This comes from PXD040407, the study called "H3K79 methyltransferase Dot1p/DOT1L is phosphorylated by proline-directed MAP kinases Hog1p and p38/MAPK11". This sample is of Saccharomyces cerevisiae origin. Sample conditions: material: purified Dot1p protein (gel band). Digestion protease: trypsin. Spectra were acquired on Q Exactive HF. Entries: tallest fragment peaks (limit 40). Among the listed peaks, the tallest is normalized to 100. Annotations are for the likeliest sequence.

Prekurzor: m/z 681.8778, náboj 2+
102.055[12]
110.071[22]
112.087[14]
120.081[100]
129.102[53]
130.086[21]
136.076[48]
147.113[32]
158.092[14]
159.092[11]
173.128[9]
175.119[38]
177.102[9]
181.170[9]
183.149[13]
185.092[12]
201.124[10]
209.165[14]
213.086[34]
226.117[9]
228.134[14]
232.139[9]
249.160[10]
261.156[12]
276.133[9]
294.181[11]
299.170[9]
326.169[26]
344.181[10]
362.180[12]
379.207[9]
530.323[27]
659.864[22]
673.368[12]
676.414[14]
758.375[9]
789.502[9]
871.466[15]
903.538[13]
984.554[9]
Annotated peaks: 175.119 y1, 232.139 y2, 379.207 y3, 676.414 y6, 789.502 y7, 903.538 y8, 530.323 y9^2, 344.181 b6^2, 758.375 b7, 871.466 b8, 984.554 b9, 158.092 y1-NH3, 362.180 y3-NH3, 673.368 parent-NH3^2, 228.134 int NL, 299.170 int NLA, 112.087 imm(R-NH3), 120.081 imm(F)
Candidate: TSDRNLALLFGR
Reliability: 0.99
Close rivals: none
PTMs: none | Formula: C59H99N19O18 | Theoretical neutral mass: 1361.7415 Da | Error: -0.4 ppm | Intensity explained: 45% | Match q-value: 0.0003 | Protein match: RHO1 GDP-GTP exchange protein 2 (ROM2, P51862) | Residues: 463-474 | Protein's organism: Saccharomyces cerevisiae | Measured neutral mass: 1361.741 Da | Stretches of unproven order: T1-D3